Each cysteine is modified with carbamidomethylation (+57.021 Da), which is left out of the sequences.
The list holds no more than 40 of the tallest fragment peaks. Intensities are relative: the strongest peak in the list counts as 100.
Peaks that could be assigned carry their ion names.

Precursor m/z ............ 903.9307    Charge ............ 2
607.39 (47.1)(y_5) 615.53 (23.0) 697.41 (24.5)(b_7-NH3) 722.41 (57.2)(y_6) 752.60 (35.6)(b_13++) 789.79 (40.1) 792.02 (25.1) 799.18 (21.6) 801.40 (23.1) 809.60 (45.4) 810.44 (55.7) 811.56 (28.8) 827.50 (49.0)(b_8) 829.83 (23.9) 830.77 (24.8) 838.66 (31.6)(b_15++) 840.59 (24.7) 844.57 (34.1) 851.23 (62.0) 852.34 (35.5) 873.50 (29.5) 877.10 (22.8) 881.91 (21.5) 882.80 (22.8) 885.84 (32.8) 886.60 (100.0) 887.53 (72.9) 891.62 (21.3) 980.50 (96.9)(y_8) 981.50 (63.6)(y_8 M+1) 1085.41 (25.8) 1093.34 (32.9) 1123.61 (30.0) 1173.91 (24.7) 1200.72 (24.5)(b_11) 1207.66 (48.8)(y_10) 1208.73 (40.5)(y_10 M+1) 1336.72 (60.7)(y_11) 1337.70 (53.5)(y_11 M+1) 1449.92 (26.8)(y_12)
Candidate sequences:
1. AGTQIENIEEDFRDGL (high)
Mods: none
Calculated monoisotopic mass: 1805.8432 Da
Mass error: +2.0 ppm
Observed mass: 1805.847 Da
Specificity: one end was not made by the enzyme
Order taken from the database: A1-Q4, N7-I8, F12-R13, D14-G15

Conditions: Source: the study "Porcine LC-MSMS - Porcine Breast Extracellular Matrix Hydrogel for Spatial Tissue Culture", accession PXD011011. The origin of the sample is Sus scrofa domesticus. Experimental condition: material: decellularized breast fatty tissue extracellular matrix. The proteins underwent trypsin digestion. Analysis was carried out on LTQ Orbitrap Elite. Fragment m/z values are accurate only to about 0.5.